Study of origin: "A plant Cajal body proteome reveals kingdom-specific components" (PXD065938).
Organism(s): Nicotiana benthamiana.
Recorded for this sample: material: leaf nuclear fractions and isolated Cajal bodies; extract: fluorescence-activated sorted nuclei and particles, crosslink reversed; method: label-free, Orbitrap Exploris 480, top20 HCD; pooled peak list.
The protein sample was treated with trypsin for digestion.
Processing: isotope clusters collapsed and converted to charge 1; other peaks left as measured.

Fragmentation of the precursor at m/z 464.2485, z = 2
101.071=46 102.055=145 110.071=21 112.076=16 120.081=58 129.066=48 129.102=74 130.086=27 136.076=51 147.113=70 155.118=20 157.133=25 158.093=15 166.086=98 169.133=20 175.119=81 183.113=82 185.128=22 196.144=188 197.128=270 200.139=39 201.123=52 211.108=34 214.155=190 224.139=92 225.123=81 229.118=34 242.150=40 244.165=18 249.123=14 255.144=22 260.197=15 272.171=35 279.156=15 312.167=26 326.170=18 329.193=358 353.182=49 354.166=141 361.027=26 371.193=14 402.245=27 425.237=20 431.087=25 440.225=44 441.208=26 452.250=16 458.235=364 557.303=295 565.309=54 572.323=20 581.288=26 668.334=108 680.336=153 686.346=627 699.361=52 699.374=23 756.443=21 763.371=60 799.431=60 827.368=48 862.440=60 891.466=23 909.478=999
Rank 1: QIEVEGPR
Assignment confidence: near certain
Lower-ranked matches: n/a
Elemental formula: C39H66N12O14; Monoisotopic mass: 926.4821 Da; Share of listed intensity explained: 52%; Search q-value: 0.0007
Peak annotations: [(101.07, "a1"), (102.06, "imm(E)"), (158.09, "y1-NH3"), (175.12, "y1"), (201.12, "EV-CO internal"), (211.11, "EV-H2O internal"), (214.16, "a2"), (224.14, "b2-H2O"), (225.12, "b2-NH3"), (229.12, "EV internal"), (242.15, "b2"), (255.14, "y2-NH3"), (272.17, "y2"), (279.16, "y5++"), (312.17, "y3-NH3"), (329.19, "y3"), (353.18, "b3-H2O"), (354.17, "b3-NH3"), (371.19, "b3"), (440.23, "y4-H2O"), (441.21, "y4-NH3"), (452.25, "b4-H2O"), (458.24, "y4"), (557.30, "y5"), (581.29, "b5-H2O"), (668.33, "y6-H2O"), (686.35, "y6"), (799.43, "y7")]